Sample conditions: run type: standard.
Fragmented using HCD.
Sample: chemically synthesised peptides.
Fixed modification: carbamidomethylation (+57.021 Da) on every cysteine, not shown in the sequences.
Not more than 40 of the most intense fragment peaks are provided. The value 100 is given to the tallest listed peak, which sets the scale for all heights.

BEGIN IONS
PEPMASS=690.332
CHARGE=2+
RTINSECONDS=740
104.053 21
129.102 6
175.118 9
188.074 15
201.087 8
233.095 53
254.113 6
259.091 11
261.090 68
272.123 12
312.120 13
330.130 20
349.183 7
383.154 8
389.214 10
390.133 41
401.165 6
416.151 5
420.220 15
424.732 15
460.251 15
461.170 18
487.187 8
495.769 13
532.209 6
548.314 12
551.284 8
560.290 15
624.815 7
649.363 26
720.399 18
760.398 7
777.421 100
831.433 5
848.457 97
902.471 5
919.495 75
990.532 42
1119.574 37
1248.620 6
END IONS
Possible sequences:
- MEEAAAGATKASSR (prob. 0.99)
Modifications: none; Molecular formula: C54H94N18O22S; Theoretical neutral mass: 1378.6511 Da; Share of listed intensity explained: 95%; Stretches of unproven order: none
Fragment annotation:
- imm(M), 104.053
- y1+, 175.118
- int(EA), 201.087
- a2+, 233.095
- int(EAA-H2O), 254.113
- int(EE), 259.091
- b2+, 261.090
- int(EAA), 272.123
- int(EEA-H2O), 312.120
- int(EEA), 330.130
- y3+, 349.183
- y8++, 389.214
- b3+, 390.133
- int(EEAA), 401.165
- y4+, 420.220
- y9++, 424.732
- y10++, 460.251
- b4+, 461.170
- y11++, 495.769
- b5+, 532.209
- y5+, 548.314
- y12-H2O++, 551.284
- y12++, 560.290
- y13++, 624.815
- y6+, 649.363
- y7+, 720.399
- y8-NH3+, 760.398
- y8+, 777.421
- y9-NH3+, 831.433
- y9+, 848.457
- y10-NH3+, 902.471
- y10+, 919.495
- y11+, 990.532
- y12+, 1119.574
- y13+, 1248.620